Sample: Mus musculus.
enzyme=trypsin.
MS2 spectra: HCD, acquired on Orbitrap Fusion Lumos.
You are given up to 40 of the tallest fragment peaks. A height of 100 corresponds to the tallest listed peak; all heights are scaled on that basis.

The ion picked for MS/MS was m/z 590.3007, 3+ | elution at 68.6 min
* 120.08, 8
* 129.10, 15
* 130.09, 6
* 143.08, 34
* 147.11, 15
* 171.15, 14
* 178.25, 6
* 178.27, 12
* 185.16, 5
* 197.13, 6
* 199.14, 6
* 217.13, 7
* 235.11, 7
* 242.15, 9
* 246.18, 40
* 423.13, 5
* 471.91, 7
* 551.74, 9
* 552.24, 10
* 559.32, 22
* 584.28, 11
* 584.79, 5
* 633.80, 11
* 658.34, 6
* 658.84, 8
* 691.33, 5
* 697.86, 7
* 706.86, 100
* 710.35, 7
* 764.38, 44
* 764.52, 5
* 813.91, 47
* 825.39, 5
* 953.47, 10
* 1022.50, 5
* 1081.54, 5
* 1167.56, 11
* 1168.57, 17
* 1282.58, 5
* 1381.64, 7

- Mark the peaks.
  147.11 (y1), 246.18 (y2), 710.35 (y5), 825.39 (y6), 953.47 (y7), 658.34 (y10^2), 706.86 (y11^2), 764.38 (y12^2), 813.91 (y13^2), 143.08 (b1), 242.15 (b2), 129.10 (y1-H2O), 130.09 (y1-NH3), 697.86 (y11-H2O^2), 235.11 (int FS), 120.08 (Imm-F), 658.84 (y10^2 iso1)

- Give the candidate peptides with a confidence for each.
  1. [Carbamyl]-VVDPFSKKDWYDVK (85%)

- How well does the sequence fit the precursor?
  From the calculated m/z, 590.3017, an error of -1.6 ppm follows.